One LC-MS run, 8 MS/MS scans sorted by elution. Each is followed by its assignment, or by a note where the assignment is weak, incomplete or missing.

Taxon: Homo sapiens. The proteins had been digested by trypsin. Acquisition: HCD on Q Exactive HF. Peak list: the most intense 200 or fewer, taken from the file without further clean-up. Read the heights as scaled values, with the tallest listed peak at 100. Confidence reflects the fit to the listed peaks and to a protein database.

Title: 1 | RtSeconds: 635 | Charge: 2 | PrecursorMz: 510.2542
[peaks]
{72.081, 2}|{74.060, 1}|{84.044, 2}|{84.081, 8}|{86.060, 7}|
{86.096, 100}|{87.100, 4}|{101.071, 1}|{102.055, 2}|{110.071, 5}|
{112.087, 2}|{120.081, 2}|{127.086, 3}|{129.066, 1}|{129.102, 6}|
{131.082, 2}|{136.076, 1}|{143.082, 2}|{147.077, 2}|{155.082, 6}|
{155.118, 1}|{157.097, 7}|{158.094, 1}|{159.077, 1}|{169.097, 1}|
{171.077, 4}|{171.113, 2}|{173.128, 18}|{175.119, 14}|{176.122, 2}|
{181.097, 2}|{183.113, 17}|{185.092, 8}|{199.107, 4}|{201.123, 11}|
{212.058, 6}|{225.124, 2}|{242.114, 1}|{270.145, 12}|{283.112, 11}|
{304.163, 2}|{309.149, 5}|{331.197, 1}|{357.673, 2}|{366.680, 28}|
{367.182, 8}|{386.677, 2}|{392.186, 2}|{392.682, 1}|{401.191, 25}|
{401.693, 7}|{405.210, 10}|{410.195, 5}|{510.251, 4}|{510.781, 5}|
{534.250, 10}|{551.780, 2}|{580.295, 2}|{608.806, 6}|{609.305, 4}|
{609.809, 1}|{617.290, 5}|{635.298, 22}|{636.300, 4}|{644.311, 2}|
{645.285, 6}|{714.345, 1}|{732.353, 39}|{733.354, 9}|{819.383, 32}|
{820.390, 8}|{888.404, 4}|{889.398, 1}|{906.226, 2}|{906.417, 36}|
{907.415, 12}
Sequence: ISSPTETER
Assignment confidence: 99%
Not ruled out: -
Modified residues: none
Chemical formula: C41H70N12O18
Theoretical neutral mass: 1018.4931 Da
Bonds covered: 8 of 8
Measured neutral mass: 1018.494 Da
Annotation: 74.060 = imm T, 84.044 = imm E-H2O, 86.096 = imm L/I, 87.100 = imm L/I iso1, 102.055 = imm E, 112.087 = imm R-NH3, 157.097 = internal SP-CO, 158.094 = y1-NH3+, 171.113 = internal PT-CO, 173.128 = a2+, 175.119 = y1+, 176.122 = y1+ iso1, 181.097 = internal PT-H2O, 183.113 = b2-H2O+, 185.092 = internal SP, 199.107 = internal PT, 201.123 = b2+, 270.145 = b3-H2O+, 304.163 = y2+, 309.149 = y5-H2O++, 357.673 = y6-H2O++, 366.680 = y6++, 367.182 = y6++ iso1, 401.191 = y7-H2O++, 401.693 = y7-H2O++ iso1, 405.210 = y3+, 410.195 = y7++, 510.251 = p++, 534.250 = y4+, 617.290 = y5-H2O+, 635.298 = y5+, 636.300 = y5+ iso1, 714.345 = y6-H2O+, 732.353 = y6+, 733.354 = y6+ iso1, 819.383 = y7+, 820.390 = y7+ iso1, 888.404 = y8-H2O+, 906.417 = y8+, 907.415 = y8+ iso1

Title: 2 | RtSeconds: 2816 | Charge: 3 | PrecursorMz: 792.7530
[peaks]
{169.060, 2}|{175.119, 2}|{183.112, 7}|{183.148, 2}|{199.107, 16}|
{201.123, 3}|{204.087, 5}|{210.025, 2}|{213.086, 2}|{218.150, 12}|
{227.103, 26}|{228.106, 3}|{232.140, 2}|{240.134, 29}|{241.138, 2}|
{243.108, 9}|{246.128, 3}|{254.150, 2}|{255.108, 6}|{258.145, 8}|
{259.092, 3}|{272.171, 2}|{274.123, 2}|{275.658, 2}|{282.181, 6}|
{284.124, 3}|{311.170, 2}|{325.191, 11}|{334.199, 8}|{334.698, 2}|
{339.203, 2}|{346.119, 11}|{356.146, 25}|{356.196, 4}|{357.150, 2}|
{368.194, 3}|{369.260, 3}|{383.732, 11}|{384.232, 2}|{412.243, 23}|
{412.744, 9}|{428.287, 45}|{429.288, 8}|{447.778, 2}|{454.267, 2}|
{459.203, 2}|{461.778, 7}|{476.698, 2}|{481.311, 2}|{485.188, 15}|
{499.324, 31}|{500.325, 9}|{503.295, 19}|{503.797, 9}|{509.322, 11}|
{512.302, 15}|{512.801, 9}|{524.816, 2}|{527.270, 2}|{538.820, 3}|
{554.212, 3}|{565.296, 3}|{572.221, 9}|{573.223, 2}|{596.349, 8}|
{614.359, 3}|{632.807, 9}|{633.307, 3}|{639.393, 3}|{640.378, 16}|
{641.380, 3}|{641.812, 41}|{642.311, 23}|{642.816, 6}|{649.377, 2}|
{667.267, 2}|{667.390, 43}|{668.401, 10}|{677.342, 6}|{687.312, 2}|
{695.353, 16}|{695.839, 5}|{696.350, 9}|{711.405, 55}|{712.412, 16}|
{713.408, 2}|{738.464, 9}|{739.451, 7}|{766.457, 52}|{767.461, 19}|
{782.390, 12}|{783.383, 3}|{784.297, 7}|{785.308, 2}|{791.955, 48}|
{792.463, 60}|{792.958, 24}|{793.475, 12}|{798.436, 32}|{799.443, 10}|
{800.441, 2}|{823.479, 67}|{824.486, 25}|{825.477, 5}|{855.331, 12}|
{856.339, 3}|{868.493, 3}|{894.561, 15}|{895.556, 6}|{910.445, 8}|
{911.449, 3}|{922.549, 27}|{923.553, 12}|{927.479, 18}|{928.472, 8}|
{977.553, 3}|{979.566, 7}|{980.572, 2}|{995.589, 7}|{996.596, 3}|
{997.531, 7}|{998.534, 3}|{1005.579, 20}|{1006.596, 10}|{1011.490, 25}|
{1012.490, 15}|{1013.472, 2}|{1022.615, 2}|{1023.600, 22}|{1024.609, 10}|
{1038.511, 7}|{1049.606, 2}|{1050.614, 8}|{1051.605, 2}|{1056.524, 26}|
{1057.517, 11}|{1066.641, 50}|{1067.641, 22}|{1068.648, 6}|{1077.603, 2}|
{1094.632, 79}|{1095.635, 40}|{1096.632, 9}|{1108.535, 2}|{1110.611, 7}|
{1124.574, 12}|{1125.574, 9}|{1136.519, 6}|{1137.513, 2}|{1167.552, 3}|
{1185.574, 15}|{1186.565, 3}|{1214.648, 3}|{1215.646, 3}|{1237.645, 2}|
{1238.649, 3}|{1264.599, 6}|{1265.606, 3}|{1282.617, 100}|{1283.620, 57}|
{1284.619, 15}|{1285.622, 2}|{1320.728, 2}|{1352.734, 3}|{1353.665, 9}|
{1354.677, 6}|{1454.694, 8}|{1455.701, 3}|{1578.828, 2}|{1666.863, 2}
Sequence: RVGPVSAVGVTAPEEESPDAPLAK
Assignment confidence: 99%
Not ruled out: -
Modified residues: none
Chemical formula: C103H170N28O36
Theoretical neutral mass: 2375.2333 Da
Bonds covered: 16 of 23
Measured neutral mass: 2375.237 Da
Annotation: 199.107 = internal PE-CO, 201.123 = y2-NH3+, 213.086 = internal PD, 218.150 = y2+, 227.103 = internal PE, 228.106 = internal PE iso1, 240.134 = internal VSA-H2O, 241.138 = internal VSA-H2O iso1, 254.150 = internal VGP, 258.145 = internal VSA, 259.092 = internal EE, 282.181 = internal APL, 284.124 = internal PDA, 325.191 = b7-H2O++, 334.199 = b7++, 334.698 = b7++ iso1, 356.146 = internal PEE, 357.150 = internal PEE iso1, 383.732 = b8++, 384.232 = b8++ iso1, 412.243 = b9++, 412.744 = b9++ iso1, 428.287 = y4+, 429.288 = y4+ iso1, 454.267 = internal PVSAV, 461.778 = b10++, 485.188 = internal PEEE, 499.324 = y5+, 500.325 = y5+ iso1, 503.295 = b11-H2O++, 503.797 = b11-H2O++ iso1, 509.322 = b5+, 512.302 = b11++, 512.801 = b11++ iso1, 538.820 = b12-H2O++, 565.296 = internal PDAPLA, 572.221 = internal PEEES, 573.223 = internal PEEES iso1, 596.349 = b6+, 632.807 = y12-H2O++, 633.307 = y12-H2O++ iso1, 639.393 = a7+, 641.812 = y12++, 642.311 = y12++ iso1, 642.816 = y12++ iso2, 649.377 = b7-H2O+, 667.390 = b7+, 711.405 = y7+, 712.412 = y7+ iso1, 738.464 = a8+, 766.457 = b8+, 767.461 = b8+ iso1, 798.436 = y8+, 799.443 = y8+ iso1, 800.441 = y8+ iso2, 823.479 = b9+, 824.486 = b9+ iso1, 910.445 = y9-NH3+, 911.449 = y9-NH3+ iso1, 922.549 = b10+, 923.553 = b10+ iso1, 927.479 = y9+, 1005.579 = b11-H2O+, 1023.600 = b11+, 1024.609 = b11+ iso1, 1038.511 = y10-H2O+, 1056.524 = y10+, 1066.641 = a12+, 1067.641 = a12+ iso1, 1068.648 = a12+ iso2, 1077.603 = b12-NH3+, 1094.632 = b12+, 1095.635 = b12+ iso1, 1096.632 = b12+ iso2, 1167.552 = y11-H2O+, 1185.574 = y11+, 1264.599 = y12-H2O+, 1265.606 = y12-H2O+ iso1, 1282.617 = y12+, 1283.620 = y12+ iso1, 1284.619 = y12+ iso2, 1285.622 = y12+ iso3, 1320.728 = b14+, 1353.665 = y13+, 1354.677 = y13+ iso1, 1454.694 = y14+, 1455.701 = y14+ iso1

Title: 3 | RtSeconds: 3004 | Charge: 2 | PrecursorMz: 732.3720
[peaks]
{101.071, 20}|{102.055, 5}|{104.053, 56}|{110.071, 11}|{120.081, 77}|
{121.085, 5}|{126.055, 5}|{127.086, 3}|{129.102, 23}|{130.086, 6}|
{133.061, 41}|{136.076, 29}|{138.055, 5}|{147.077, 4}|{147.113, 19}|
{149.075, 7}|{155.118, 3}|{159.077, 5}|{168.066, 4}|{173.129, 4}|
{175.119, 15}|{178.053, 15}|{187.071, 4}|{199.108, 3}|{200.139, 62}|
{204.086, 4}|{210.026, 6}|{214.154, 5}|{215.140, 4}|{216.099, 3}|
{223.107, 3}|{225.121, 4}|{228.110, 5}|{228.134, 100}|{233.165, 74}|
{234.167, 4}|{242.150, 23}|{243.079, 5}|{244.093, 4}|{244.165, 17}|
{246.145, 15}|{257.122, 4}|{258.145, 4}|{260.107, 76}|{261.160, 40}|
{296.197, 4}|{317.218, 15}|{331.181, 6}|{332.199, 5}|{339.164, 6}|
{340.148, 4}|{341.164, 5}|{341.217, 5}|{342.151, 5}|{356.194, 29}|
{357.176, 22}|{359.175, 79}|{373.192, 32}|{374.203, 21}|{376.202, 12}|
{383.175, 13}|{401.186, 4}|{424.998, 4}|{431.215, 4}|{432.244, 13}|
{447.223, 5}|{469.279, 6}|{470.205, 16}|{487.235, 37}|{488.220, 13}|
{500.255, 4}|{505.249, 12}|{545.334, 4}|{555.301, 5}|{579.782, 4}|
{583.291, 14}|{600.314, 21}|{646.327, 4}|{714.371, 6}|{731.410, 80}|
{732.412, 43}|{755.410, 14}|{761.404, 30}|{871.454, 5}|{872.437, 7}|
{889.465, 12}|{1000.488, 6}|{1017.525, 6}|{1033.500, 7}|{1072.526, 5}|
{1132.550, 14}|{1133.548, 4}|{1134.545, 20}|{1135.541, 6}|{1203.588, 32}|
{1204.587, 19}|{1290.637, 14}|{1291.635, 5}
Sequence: FLADQQSEIDGLK
Assignment confidence: 99%
Not ruled out: -
Modified residues: none
Chemical formula: C64H102N16O23
Theoretical neutral mass: 1462.7304 Da
Bonds covered: 9 of 12
Measured neutral mass: 1462.729 Da
Annotation: 101.071 = imm Q, 102.055 = imm E, 120.081 = imm F, 121.085 = imm F iso1, 129.102 = y1-H2O+, 130.086 = y1-NH3+, 147.113 = y1+, 233.165 = a2+, 234.167 = a2+ iso1, 261.160 = b2+, 317.218 = y3+, 332.199 = b3+, 432.244 = y4+, 447.223 = b4+, 500.255 = y9-H2O++, 545.334 = y5+, 761.404 = y7+, 871.454 = y8-H2O+, 872.437 = y8-NH3+, 889.465 = y8+, 1000.488 = y9-NH3+, 1017.525 = y9+, 1132.550 = y10+, 1133.548 = y10+ iso1, 1203.588 = y11+, 1204.587 = y11+ iso1

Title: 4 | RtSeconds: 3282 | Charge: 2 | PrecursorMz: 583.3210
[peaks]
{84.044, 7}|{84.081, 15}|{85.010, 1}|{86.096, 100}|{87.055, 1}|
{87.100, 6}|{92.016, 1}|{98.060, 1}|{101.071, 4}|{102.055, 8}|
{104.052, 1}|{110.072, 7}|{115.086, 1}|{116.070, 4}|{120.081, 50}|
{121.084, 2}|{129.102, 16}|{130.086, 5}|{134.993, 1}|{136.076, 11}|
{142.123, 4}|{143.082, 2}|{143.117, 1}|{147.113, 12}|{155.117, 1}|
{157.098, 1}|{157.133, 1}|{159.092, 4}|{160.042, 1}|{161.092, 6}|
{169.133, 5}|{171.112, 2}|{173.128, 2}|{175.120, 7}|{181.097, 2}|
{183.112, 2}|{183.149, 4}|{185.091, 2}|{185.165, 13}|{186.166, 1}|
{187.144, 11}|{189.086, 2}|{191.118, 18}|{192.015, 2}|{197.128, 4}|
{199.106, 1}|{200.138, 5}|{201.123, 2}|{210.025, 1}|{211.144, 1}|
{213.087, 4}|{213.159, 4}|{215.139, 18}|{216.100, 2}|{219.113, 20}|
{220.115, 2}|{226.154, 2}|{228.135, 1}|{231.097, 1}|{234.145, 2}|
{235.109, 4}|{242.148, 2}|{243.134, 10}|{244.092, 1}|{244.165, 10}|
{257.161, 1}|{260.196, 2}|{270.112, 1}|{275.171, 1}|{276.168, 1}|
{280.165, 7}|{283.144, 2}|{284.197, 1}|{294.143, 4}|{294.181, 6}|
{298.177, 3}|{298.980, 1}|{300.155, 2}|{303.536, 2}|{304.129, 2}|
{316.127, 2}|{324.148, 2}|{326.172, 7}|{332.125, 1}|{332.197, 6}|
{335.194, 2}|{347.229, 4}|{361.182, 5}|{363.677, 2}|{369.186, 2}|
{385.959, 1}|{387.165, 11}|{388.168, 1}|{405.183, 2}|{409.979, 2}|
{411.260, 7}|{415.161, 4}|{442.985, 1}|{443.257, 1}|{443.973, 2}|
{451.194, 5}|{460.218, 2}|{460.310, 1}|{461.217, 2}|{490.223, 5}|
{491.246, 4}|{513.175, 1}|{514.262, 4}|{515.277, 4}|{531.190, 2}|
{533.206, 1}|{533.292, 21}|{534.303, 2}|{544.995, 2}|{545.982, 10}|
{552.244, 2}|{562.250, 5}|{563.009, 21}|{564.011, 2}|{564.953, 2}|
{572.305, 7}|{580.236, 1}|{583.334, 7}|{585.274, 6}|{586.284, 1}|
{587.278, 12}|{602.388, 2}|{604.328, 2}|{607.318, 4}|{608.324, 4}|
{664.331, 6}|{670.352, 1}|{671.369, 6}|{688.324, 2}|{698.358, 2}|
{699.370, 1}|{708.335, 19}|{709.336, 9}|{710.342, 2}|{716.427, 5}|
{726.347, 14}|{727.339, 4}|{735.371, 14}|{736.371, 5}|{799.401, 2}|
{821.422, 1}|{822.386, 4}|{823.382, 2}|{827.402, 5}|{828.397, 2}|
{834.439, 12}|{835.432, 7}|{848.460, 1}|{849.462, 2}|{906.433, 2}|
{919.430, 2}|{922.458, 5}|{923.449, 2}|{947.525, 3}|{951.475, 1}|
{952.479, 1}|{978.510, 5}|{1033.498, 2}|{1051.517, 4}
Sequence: AFIVAMPTTSK
Assignment confidence: 99%
Not ruled out: -
Modified residues: none
Chemical formula: C53H88N12O15S
Theoretical neutral mass: 1164.6213 Da
Bonds covered: 8 of 10
Measured neutral mass: 1164.627 Da
Annotation: 84.081 = imm K-NH3, 86.096 = imm L/I, 87.100 = imm L/I iso1, 104.052 = imm M, 120.081 = imm F, 121.084 = imm F iso1, 129.102 = y1-H2O+, 130.086 = y1-NH3+, 147.113 = y1+, 191.118 = a2+, 219.113 = b2+, 220.115 = b2+ iso1, 234.145 = y2+, 284.197 = internal IVA, 300.155 = internal PTT, 332.197 = b3+, 335.194 = y3+, 515.277 = y5-H2O+, 533.292 = y5+, 664.331 = y6+, 735.371 = y7+, 736.371 = y7+ iso1, 834.439 = y8+, 947.525 = y9+

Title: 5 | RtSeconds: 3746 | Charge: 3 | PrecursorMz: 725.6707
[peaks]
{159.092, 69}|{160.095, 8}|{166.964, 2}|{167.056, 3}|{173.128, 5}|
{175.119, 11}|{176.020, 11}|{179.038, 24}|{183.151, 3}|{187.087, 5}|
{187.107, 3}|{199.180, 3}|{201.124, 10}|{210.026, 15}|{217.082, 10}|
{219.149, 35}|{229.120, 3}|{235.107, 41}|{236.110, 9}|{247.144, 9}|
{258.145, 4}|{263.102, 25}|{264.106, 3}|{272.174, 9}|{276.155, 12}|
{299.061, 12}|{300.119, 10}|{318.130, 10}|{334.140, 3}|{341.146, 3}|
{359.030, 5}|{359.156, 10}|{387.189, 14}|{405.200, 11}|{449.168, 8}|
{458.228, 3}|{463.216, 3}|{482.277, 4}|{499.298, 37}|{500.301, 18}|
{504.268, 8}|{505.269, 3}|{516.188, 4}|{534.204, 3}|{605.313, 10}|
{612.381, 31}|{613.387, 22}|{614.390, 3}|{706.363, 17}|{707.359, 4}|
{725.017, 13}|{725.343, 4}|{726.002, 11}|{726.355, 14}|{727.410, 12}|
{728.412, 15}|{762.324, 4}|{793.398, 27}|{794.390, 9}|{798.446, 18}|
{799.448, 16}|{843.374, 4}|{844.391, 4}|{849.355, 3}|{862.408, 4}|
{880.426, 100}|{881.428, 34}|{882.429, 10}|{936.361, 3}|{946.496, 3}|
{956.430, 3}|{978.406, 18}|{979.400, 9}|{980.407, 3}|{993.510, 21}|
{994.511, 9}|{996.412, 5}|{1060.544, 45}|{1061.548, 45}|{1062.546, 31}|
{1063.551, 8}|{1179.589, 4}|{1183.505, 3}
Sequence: FVSETDTSEWISSTTVEEK
Assignment confidence: 99%
Not ruled out: -
Modified residues: none
Chemical formula: C94H143N21O38
Theoretical neutral mass: 2173.9903 Da
Bonds covered: 11 of 18
Measured neutral mass: 2173.990 Da
Annotation: 159.092 = imm W, 160.095 = imm W iso1, 173.128 = internal IS-CO, 187.107 = internal VS, 201.124 = internal IS, 217.082 = internal SE, 219.149 = a2+, 229.120 = internal VE, 247.144 = b2+, 258.145 = y2-H2O+, 276.155 = y2+, 300.119 = internal SET-H2O, 318.130 = internal SET, 387.189 = y3-H2O+, 405.200 = y3+, 463.216 = b4+, 504.268 = y4+, 505.269 = y4+ iso1, 605.313 = y5+, 706.363 = y6+, 762.324 = b7-H2O+, 793.398 = y7+, 849.355 = b8-H2O+, 862.408 = y8-H2O+, 880.426 = y8+, 881.428 = y8+ iso1, 882.429 = y8+ iso2, 956.430 = y17-NH3++, 978.406 = b9-H2O+, 993.510 = y9+, 994.511 = y9+ iso1, 996.412 = b9+, 1179.589 = y10+

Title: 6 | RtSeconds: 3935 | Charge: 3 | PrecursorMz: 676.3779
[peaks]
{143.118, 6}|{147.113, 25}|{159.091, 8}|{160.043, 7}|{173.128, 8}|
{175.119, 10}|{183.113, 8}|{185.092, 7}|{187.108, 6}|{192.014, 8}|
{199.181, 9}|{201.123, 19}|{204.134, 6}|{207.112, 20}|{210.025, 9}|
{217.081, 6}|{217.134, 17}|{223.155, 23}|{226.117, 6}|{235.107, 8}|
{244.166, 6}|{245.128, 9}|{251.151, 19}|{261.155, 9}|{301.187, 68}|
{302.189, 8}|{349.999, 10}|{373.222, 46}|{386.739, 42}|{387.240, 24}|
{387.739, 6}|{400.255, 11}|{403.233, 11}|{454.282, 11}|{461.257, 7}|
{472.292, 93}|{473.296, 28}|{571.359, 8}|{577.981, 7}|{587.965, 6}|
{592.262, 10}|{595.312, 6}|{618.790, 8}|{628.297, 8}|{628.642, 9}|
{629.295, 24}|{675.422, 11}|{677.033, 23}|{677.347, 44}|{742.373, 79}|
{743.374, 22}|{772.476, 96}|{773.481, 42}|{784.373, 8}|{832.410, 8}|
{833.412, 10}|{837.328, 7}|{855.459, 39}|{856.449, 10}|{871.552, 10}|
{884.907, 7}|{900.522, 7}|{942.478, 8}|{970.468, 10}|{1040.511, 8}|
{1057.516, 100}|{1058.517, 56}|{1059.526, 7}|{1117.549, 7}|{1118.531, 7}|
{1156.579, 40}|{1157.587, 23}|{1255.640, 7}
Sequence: KAQDEGLLSDVVPFKVPGK
Assignment confidence: 99%
Not ruled out: -
Modified residues: none
Chemical formula: C92H151N23O28
Theoretical neutral mass: 2026.1099 Da
Bonds covered: 11 of 18
Measured neutral mass: 2026.112 Da
Annotation: 147.113 = y1+, 173.128 = internal LS-CO, 183.113 = b2-NH3+, 187.108 = y2-NH3+, 201.123 = internal LS, 204.134 = y2+, 217.134 = internal PF-CO, 245.128 = internal PF, 301.187 = y3+, 302.189 = y3+ iso1, 373.222 = internal PFK, 386.739 = y7++, 387.240 = y7++ iso1, 387.739 = y7++ iso2, 400.255 = y4+, 472.292 = internal VPFK, 473.296 = internal VPFK iso1, 629.295 = b6+, 742.373 = b7+, 743.374 = b7+ iso1, 772.476 = y7+, 773.481 = y7+ iso1, 855.459 = b8+, 871.552 = y8+, 942.478 = b9+, 1057.516 = b10+, 1058.517 = b10+ iso1, 1059.526 = b10+ iso2, 1156.579 = b11+, 1157.587 = b11+ iso1, 1255.640 = b12+

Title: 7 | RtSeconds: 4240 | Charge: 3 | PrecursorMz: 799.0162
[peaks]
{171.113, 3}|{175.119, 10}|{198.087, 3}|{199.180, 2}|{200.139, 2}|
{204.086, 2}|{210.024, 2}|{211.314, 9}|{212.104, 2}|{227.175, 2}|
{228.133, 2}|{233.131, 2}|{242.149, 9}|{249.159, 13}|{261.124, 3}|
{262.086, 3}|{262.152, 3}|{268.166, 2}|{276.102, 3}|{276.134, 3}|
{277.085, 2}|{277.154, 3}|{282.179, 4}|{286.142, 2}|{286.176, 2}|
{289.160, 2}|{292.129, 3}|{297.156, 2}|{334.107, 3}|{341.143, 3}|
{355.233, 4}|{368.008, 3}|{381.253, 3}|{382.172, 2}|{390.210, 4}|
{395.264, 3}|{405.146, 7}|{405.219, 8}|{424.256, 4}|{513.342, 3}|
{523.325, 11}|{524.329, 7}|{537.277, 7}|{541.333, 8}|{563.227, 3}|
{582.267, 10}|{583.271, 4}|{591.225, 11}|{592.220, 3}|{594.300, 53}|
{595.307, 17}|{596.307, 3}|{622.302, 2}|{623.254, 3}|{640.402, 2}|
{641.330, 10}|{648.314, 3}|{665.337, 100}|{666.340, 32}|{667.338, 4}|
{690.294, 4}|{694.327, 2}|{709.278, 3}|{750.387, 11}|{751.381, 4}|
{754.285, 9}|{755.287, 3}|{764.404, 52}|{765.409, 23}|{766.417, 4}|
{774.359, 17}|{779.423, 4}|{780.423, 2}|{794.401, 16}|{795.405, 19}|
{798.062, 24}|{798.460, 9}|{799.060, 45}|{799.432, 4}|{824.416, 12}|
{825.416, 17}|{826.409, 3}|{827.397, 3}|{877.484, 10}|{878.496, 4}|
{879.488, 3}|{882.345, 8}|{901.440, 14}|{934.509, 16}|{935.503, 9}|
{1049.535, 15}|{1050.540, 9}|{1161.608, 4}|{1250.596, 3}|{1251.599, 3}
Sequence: no peptide assigned
Measured neutral mass: 2394.027 Da

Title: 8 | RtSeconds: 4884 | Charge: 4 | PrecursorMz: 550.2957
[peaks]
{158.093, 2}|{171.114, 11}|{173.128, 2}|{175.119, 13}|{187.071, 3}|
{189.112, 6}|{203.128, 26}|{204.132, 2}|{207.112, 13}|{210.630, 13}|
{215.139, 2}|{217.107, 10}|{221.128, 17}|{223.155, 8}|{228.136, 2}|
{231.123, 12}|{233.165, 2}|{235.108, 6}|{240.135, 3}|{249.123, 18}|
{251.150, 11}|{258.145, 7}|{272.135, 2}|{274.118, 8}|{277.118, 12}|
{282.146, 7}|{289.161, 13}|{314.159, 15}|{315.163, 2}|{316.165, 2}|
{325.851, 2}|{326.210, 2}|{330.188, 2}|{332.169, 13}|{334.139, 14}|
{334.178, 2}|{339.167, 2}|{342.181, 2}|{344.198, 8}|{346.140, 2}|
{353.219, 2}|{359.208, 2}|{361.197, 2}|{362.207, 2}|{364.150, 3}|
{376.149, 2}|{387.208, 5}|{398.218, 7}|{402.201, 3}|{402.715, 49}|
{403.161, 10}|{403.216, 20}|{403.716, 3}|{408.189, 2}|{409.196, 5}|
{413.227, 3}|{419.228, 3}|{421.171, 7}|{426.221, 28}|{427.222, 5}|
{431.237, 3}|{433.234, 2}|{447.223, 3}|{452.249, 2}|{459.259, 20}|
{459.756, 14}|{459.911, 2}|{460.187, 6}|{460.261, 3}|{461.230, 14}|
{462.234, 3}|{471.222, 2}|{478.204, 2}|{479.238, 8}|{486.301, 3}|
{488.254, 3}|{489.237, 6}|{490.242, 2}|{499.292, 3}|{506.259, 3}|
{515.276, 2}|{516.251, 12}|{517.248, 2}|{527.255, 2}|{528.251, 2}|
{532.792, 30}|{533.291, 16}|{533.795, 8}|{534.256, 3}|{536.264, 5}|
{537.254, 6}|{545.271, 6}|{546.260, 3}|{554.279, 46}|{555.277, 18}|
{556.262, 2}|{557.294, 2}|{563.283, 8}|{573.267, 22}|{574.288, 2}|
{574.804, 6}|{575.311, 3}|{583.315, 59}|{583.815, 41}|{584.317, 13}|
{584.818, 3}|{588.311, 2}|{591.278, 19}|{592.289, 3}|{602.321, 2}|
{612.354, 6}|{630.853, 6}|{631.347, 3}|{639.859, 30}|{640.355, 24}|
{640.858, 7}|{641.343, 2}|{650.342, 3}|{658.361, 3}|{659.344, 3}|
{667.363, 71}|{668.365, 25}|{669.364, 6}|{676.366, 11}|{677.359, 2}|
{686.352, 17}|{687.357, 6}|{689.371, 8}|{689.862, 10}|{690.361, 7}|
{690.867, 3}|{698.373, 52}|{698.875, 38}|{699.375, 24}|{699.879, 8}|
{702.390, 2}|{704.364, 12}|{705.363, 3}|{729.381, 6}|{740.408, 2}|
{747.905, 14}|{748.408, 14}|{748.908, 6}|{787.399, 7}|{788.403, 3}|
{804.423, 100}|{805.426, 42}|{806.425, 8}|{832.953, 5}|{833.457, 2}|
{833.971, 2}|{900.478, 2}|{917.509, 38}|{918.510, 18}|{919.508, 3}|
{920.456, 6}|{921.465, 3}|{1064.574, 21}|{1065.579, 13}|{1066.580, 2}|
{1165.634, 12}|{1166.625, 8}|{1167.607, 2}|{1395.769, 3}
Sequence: no reliable match
Measured neutral mass: 2197.154 Da